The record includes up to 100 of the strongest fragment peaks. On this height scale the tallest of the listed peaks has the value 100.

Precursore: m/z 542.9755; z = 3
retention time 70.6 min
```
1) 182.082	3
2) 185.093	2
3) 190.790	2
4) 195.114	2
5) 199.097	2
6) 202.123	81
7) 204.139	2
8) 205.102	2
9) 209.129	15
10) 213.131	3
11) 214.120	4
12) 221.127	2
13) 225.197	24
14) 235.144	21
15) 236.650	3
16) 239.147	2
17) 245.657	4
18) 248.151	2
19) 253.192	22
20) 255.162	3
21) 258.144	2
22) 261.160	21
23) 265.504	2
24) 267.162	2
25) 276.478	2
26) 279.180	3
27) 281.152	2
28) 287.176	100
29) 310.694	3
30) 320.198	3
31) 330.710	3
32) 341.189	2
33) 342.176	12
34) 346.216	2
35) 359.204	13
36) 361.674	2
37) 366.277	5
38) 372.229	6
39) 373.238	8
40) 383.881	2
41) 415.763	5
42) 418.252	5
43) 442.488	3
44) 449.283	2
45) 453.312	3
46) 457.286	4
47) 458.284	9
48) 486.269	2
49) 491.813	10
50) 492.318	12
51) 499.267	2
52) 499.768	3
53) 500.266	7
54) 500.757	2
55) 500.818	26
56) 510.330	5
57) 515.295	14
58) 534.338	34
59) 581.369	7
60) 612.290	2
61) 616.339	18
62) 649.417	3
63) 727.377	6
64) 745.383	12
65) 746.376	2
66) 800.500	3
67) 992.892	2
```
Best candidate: [+26.0157]-LLISGATSLETGVPSR (prob. 90%)
Calculated monoisotopic mass: 1625.8988 Da
Backbone bonds with an ion: 9 of 15
Residues whose order the peaks leave open: L1-L2, T7-L9, G12-V13, P14-R16
Assignments: 359.204: y3 +PSR; 515.295: y5 +GV; 616.339: y6 +T; 745.383: y7 +E; 253.192: b2 +[+26.0157]-LL; 366.277: b3 +I; 453.312: b4 +S; 510.330: b5 +G; 581.369: b6 +A; 341.189: y3-H2O; 342.176: y3-NH3; 221.127: y4-NH3²⁺; 727.377: y7-H2O; 492.318: b5-H2O; 225.197: a2; 258.144: int(ISG)

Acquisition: Protease: trypsin. Fragmentation: HCD; instrument: Q Exactive.